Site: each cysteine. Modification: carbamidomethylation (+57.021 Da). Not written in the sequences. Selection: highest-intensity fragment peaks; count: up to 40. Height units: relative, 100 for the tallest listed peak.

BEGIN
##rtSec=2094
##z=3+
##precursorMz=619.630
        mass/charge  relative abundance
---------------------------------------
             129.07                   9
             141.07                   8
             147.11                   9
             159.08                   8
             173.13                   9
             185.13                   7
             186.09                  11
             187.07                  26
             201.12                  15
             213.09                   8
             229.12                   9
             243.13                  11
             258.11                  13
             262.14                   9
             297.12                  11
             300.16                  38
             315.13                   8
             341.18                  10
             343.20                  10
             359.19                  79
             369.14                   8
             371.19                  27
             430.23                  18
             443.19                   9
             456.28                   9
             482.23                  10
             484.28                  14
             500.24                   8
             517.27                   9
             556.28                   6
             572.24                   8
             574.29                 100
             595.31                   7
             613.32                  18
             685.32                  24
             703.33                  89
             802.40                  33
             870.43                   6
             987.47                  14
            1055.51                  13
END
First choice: GELALEGAEGQVEGSAPDK, strong, 90%
PTMs: none
Elemental formula: C77H125N21O32
Theoretical neutral mass: 1855.8800 Da
Intensity explained: 92%
Bond coverage: 14 of 18
Source protein: cAMP-dependent protein kinase inhibitor gamma (PKIG, Q9Y2B9)
Taxon: Homo sapiens
Order taken from the database: G1-E2, G7-E9, G10-Q11
Peak labels:
147.11	y1+ +K
262.14	y2+ +D
359.19	y3+ +P
430.23	y4+ +A
517.27	y5+ +S
574.29	y6+ +G
703.33	y7+ +E
802.40	y8+ +V
987.47	y10+ +GQ
187.07	b2+ +GE
300.16	b3+ +L
371.19	b4+ +A
484.28	b5+ +L
613.32	b6+ +E
1055.51	b11+
341.18	y3-H2O+
500.24	y5-NH3+
556.28	y6-H2O+
685.32	y7-H2O+
595.31	b6-H2O+
159.08	a2+
343.20	a4+
456.28	a5+
129.07	internal GA
185.13	internal LA
186.09	internal GQ
201.12	internal VE-CO
213.09	internal PD
229.12	internal VE
243.13	internal EL
258.11	internal EGA
297.12	internal EGQ-H2O
315.13	internal EGQ

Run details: The biological source of the sample is Homo sapiens. MS/MS fragmentation: HCD.